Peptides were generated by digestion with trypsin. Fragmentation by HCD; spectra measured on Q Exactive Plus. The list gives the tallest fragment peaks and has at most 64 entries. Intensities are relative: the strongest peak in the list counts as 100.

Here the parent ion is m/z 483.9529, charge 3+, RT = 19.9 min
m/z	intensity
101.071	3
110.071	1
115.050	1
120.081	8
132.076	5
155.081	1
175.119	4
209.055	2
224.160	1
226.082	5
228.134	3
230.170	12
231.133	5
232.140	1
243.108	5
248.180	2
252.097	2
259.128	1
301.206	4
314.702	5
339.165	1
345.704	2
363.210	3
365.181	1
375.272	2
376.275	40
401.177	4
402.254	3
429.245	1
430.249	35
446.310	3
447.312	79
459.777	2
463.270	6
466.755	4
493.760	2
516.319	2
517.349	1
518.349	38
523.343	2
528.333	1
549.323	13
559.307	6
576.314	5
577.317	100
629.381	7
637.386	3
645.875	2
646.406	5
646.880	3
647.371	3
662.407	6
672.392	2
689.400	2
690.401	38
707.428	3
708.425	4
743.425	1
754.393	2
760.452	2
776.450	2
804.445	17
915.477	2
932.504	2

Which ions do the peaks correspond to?
y1+ (376.28), y2+ (447.31), y2++ (224.16), y3+ (518.35), y4+ (646.41), y5+ (760.45), b1+ (301.21), b2+ (430.25), b3+ (577.32), b4+ (690.40), b5+ (804.45), b6+ (932.50), y4-NH3+ (629.38), y5-NH3+ (743.43), b3-H2O+ (559.31), b4-H2O+ (672.39), b6-NH3+ (915.48), a2+ (402.25), a3+ (549.32), a4+ (662.41), a5+ (776.45), int. LN (228.13), int. NQ (243.11), imm Q (101.07), imm F (120.08), cleaved tag (230.17)

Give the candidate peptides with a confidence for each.
1. (tmt)-AEFLNQAAK(tmt) | 0.99

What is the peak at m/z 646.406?
You are looking at y4+ at m/z 646.406, which corresponds to the last 4 residues (QAAK), charge 1+.

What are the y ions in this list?
y1, y2, y3, y4 and y5.

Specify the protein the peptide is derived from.
Mitochondrial aspartate-glutamate transporter AGC1 (CTHT_0052990, G0SDU1, Chaetomium thermophilum), residues 268 to 276.

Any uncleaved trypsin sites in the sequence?
No, none.